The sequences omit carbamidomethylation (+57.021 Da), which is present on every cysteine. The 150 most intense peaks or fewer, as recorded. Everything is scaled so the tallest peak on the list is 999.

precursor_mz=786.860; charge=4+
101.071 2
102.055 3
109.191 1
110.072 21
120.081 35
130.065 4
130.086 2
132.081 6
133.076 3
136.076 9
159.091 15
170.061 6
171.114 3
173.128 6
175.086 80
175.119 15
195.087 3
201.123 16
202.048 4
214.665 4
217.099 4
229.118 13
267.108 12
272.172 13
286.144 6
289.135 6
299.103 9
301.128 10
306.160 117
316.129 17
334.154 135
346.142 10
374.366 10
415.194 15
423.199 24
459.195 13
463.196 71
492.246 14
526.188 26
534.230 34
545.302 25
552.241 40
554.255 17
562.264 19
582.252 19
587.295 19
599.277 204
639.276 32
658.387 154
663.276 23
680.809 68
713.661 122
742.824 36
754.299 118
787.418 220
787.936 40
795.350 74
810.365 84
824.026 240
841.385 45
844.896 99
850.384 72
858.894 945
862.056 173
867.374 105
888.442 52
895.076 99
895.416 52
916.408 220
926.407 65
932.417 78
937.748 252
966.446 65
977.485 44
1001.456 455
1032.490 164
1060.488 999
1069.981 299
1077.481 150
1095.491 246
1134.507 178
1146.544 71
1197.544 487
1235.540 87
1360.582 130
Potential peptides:
- FWEVISDEHGIDPTGTYHGDS(+27.99)DLQLER: fairly confident, 85%
Modifications: formylation on S21
Matched intensity: 67%
Precursor neutral mass: 3143.411 Da
Residues whose order the peaks leave open: F1-W2, S6-D7, G10-I11, T14-T16, G19-D20, S21-D22, Q24-E26
Peak assignments:
mz,ion
175.119,y1
545.302,y4
658.387,y5
888.442,y7
1060.488,y9
1197.544,y10
599.277,y10^2
680.809,y11^2
810.365,y14^2
858.894,y15^2
916.408,y16^2
1001.456,y18^2
1069.981,y19^2
713.661,y19^3
1134.507,y20^2
1235.540,y22^2
824.026,y22^3
334.154,b2
463.196,b3
562.264,b4
867.374,b23^3
850.384,y15-17^2
306.160,a2
171.114,internal-GI
173.128,internal-IS-28
195.087,internal-HG
201.123,internal-IS
229.118,internal-EV
267.108,internal-EH
301.128,internal-YH
316.129,internal-WE
415.194,internal-WEV
423.199,internal-HGID
459.195,internal-GTYH
101.071,imm. Q
102.055,imm. E
110.072,imm. H
120.081,imm. F
136.076,imm. Y
159.091,imm. W

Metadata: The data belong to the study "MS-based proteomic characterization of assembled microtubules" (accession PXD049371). The sample comes from Bos taurus. Sample details: material: assembled microtubules from brain tubulin; treatment: assembly with GDP-tubulin. Proteolysis was carried out with trypsin. These spectra were measured on Q Exactive HF.